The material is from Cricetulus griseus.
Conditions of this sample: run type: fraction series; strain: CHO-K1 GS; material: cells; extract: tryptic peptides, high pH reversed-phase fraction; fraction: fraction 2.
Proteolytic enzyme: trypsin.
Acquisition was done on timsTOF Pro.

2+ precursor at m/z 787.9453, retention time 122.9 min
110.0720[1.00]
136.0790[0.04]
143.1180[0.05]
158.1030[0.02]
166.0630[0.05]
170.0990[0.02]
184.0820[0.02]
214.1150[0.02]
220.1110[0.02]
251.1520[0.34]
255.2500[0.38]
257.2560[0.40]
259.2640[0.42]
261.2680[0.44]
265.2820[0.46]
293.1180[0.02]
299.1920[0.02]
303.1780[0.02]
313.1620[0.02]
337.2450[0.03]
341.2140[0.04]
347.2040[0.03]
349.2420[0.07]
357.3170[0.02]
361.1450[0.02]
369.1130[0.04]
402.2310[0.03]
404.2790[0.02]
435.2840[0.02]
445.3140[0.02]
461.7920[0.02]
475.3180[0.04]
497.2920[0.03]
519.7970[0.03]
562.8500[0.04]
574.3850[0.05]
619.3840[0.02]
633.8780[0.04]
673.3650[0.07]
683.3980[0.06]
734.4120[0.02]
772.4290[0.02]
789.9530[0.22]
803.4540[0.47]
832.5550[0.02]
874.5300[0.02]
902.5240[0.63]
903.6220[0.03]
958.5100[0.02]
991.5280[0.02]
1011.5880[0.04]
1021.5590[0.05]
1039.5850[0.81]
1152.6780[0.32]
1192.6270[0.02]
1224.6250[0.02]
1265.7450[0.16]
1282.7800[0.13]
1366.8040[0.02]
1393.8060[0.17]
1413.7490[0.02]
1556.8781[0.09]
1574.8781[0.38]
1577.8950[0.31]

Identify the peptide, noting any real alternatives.
[TMTpro]-VAVNDVHLLQY
Conf.: near certain, 99%

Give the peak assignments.
immonium H = 110.0720 | b1 = 404.2790 | b2 = 475.3180 | b3 = 574.3850 | y5 = 673.3650 | y6 = 772.4290 | b5 = 803.4540 | a6 = 874.5300 | b6 = 902.5240 | a7 = 1011.5880 | b7-H2O = 1021.5590 | b7 = 1039.5850 | b8 = 1152.6780 | b9 = 1265.7450 | b10 = 1393.8060 | prec = 1574.8781

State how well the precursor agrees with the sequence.
Taking 787.9467 as the calculated m/z, the error equals -1.8 ppm.

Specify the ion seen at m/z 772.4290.
m/z 772.4290, ion y6, the last 6 residues (VHLLQY), charge 1+.

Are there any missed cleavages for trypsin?
No missed cleavages.